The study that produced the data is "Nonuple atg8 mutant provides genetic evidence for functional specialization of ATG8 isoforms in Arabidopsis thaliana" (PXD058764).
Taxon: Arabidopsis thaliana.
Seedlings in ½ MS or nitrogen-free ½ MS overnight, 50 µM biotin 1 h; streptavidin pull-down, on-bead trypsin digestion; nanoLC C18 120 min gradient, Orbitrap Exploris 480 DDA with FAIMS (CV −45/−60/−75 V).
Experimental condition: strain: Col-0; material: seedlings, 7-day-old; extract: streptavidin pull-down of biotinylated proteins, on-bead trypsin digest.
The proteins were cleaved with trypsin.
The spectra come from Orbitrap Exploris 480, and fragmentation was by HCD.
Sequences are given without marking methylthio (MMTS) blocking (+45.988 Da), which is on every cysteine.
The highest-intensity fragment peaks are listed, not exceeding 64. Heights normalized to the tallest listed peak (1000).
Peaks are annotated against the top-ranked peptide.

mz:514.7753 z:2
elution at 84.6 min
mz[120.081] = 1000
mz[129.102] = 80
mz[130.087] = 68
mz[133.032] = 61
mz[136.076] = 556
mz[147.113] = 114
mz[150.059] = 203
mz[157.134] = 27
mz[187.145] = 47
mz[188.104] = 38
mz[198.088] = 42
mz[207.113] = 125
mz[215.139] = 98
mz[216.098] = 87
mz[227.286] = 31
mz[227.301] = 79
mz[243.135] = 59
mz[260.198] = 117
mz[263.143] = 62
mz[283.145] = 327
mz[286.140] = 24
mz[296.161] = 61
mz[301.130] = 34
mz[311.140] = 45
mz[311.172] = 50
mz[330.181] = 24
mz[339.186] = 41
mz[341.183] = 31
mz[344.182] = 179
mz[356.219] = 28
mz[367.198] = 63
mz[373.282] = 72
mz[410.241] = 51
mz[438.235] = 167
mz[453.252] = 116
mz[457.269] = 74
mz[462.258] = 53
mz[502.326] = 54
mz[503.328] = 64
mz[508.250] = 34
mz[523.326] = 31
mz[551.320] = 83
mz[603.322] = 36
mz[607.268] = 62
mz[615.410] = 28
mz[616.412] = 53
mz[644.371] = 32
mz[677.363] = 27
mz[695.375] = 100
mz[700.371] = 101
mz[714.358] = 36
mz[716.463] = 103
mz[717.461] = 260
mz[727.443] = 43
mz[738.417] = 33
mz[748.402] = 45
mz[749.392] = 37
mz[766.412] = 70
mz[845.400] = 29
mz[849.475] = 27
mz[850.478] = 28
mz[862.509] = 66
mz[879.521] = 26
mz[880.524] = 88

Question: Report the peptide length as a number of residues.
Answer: 10 residues.

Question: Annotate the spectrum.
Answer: y1 at 150.06 | y7 at 700.37 | b7 at 695.38 | b2 at 216.10 | b8 at 766.41 | y2 at 263.14 | b3-H2O at 311.17 | b8-H2O at 748.40 | b2-H2O at 198.09 | a2 at 188.10 | b8-NH3 at 749.39 | y6 at 603.32 | a8 at 738.42 | b7-H2O at 677.36

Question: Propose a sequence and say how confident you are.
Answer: NTLPPTAALM
Chance of being right: 99%
Other candidates: none in contention